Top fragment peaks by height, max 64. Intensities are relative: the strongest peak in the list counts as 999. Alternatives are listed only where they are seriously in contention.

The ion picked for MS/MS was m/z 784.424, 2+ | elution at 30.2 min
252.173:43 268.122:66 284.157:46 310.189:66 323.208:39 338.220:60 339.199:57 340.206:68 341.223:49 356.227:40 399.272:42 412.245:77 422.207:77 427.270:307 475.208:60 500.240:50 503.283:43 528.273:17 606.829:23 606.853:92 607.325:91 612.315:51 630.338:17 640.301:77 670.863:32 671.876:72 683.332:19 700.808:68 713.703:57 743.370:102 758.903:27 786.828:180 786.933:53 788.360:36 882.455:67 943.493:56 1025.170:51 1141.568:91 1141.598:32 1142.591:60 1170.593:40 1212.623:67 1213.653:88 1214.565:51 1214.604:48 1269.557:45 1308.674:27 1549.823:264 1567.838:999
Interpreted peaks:
y7 743.370
y9 +SI 943.493
y11 +PT 1141.598
y12 +A 1212.623
y13^2 +K 670.863
b3 +NLK 356.227
b4 +A 427.270
b12^2 612.315
b3-H2O 338.220
b3-NH3 339.199
a4 399.272
parent 1567.838
Peptide: NLKAPTSIEGPDGLR
Conf.: high
Modified residues: none | Share of listed intensity explained: 44% | Bond coverage: 6 of 14 | Neutral mass: 1566.833 Da

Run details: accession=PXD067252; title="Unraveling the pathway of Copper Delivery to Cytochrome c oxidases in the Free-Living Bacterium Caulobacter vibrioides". The sample is from Caulobacter vibrioides NA1000. Sample details: strain: NA1000; material: whole cells. Proteins were digested with trypsin. Mass spectrometer: timsTOF Pro.